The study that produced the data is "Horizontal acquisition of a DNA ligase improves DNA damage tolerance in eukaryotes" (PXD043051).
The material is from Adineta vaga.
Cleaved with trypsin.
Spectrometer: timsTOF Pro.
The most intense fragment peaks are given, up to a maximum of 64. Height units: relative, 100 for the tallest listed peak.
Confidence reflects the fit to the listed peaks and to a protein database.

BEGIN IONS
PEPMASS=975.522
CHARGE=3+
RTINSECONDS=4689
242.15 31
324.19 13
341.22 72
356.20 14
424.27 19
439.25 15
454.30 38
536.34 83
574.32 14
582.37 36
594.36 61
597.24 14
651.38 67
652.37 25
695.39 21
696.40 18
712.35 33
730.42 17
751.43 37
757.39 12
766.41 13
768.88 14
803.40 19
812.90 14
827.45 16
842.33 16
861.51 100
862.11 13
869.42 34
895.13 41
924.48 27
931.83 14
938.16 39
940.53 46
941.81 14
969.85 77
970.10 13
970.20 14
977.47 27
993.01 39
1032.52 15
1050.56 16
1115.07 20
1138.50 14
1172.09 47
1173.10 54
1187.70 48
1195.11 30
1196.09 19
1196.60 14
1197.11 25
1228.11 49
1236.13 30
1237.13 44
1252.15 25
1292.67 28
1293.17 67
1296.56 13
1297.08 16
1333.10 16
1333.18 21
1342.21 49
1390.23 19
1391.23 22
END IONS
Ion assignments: {"536.34": "y4", "651.38": "y5 +D", "861.51": "y7 +PL", "1187.70": "y10 +PTK", "594.36": "y10++", "751.43": "y13++ +LSN", "924.48": "y16++ +C[Carbamidomethyl]AD", "993.01": "y17++ +H", "1115.07": "y19++ +MI", "1172.09": "y20++ +N", "1236.13": "y21++ +Q", "1292.67": "y22++ +L", "862.11": "y22+++", "1342.21": "y23++ +V", "895.13": "y23+++", "242.15": "b2 +IQ", "341.22": "b3 +V", "454.30": "b4 +L", "582.37": "b5 +Q", "696.40": "b6 +N", "827.45": "b7 +M", "940.53": "b8 +I", "712.35": "b12++", "768.88": "b13++ +L", "869.42": "b15++ +SN", "1032.52": "b18++ +PTK", "1195.11": "b21++ +PLD", "1333.18": "b23++ +IY", "324.19": "b3-NH3", "803.40": "b14-H2O++", "969.85": "precursor-NH3+++", "652.37": "internal PTKPLD", "1293.17": "y22++ M+1"}
Peptide call: IQVLQNMIHC[Carbamidomethyl]ADLSNPTKPLDIYIK
Chance of being right: 99%
PTMs: carbamidomethylation on C10; Molecular formula: C130H214N34O38S2; Bond coverage: 15 of 24; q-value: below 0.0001